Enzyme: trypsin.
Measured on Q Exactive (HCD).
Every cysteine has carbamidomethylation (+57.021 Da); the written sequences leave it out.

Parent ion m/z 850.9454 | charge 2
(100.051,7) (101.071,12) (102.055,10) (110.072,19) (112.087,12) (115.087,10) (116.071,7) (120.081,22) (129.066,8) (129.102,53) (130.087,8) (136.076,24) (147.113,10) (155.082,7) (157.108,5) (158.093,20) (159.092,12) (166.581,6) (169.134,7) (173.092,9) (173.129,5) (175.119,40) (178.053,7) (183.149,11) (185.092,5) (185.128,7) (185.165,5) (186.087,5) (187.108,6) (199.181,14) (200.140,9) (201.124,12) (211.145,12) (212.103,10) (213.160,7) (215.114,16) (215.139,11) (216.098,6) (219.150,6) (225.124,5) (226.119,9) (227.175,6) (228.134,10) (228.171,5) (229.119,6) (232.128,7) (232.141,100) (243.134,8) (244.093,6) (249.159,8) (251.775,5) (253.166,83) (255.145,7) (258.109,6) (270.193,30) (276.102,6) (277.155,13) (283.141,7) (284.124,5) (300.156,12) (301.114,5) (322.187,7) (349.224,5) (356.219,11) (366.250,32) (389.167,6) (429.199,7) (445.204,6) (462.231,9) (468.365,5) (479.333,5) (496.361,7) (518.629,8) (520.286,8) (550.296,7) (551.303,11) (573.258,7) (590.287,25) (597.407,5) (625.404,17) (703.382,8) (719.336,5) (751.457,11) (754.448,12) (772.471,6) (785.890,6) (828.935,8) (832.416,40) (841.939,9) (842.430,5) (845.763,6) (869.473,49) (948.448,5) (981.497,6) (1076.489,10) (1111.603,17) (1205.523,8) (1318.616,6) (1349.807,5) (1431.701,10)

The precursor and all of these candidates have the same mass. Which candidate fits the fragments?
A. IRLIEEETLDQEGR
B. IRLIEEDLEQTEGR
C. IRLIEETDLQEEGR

B. Totals of matched b and y ions: 10 for A, 16 for B and 10 for C.

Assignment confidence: very high
Ion assignments: {"imm. Q": 101.071, "imm. E": 102.055, "imm. R-NH3": 112.087, "y1-H2O": 157.108, "y1-NH3": 158.093, "y1": 175.119, "int LI-CO": 199.181, "int DL-CO": 201.124, "y2-NH3": 215.114, "int IE-CO": 215.139, "int IE-H2O": 225.124, "int LI": 227.175, "int DL": 229.119, "y2": 232.141, "int IE": 243.134, "b2-NH3": 253.166, "int EQ": 258.109, "b2": 270.193, "int LIE": 356.219, "b3-NH3": 366.250, "y4-NH3": 445.204, "y4": 462.231, "a4": 468.365, "b4-NH3": 479.333, "b4": 496.361, "y5-NH3": 573.258, "y5": 590.287, "a5": 597.407, "b5": 625.404, "y6": 719.336, "b6": 754.448, "y13-NH3 2+": 785.890, "y7": 832.416, "prec-H2O 2+": 841.939, "prec-NH3 2+": 842.430, "b7": 869.473, "y9": 1076.489, "b9": 1111.603, "y10": 1205.523, "y11": 1318.616, "y12": 1431.701}